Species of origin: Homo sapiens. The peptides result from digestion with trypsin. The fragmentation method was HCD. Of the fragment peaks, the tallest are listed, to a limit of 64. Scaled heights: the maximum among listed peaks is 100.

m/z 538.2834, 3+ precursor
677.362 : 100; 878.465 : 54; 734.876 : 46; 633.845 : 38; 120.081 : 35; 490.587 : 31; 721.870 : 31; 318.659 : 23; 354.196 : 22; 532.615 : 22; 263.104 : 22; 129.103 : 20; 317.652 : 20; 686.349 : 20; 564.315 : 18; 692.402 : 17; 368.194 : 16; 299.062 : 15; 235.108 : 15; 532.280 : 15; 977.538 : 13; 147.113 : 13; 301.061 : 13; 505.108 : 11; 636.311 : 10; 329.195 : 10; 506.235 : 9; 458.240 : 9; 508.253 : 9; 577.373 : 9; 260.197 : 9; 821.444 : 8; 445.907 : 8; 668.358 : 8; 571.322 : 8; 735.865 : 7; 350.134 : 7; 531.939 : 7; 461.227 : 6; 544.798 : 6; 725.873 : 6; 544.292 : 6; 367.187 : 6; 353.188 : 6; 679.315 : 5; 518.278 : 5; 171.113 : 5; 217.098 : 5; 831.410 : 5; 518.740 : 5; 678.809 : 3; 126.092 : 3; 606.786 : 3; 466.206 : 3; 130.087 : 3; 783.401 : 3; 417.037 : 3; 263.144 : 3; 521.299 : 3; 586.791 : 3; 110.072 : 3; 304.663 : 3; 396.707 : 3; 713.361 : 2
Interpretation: [Acetyl]-KAEHQVGEDGFLLK
Estimated confidence: 99%
Also possible: nothing close
Modified residues: acetylation on the N-terminus
Formula: C72H113N19O23
Calculated mass: 1611.8257 Da
Precursor mass error: +1.7 ppm
Matched intensity: 44%
Bonds covered: 10 of 13
Order taken from the database: E3-H4, G10-L12
Identified fragments:
110.072: Imm-H
120.081: Imm-F
129.103: y1-H2O+
130.087: y1-NH3+
147.113: y1+
171.113: b1+
260.197: y2+
318.659: b5++
353.188: b3-H2O+
368.194: b6++
396.707: b7++
461.227: b8++
466.206: internal-AEHQ
508.253: b4+
518.740: b9++
532.280: precursor-H2O+++
532.615: precursor-H2O+++ M+1
544.292: y10-H2O++
544.798: y10-H2O++ M+1
577.373: y5+
636.311: b5+
686.349: y12++
692.402: y6+
713.361: y13-NH3++
721.870: y13++
821.444: y7+
878.465: y8+
977.538: y9+